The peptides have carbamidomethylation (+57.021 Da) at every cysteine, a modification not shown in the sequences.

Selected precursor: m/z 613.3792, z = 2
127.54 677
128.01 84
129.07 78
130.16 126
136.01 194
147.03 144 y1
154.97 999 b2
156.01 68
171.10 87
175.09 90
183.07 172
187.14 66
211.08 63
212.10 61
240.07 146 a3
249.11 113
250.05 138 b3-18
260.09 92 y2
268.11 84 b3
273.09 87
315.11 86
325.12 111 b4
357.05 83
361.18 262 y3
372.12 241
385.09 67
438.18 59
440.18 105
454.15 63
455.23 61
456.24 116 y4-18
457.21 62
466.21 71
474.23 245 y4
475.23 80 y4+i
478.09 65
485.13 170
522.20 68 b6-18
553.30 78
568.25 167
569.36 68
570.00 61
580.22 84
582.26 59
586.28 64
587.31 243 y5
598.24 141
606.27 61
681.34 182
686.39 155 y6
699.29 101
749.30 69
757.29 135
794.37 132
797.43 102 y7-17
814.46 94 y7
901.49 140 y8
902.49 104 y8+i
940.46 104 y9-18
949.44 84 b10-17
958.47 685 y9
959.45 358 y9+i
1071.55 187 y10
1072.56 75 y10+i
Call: GPIGSQVILTIK
Probability correct: 99%
PTMs: none; Molecular formula: C56H100N14O16; Share of listed intensity explained: 52%; Bond coverage: 10 of 11; Taxon: Trichodesmium erythraeum; Observed mass: 1224.744 Da

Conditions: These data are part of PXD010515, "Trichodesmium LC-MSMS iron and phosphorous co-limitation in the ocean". Material from Trichodesmium erythraeum IMS101 was analysed. Sample details: strain: IMS101. For digestion, trypsin was used. The instrument was Orbitrap Fusion. The fragment scans are low resolution (about ±0.5 m/z).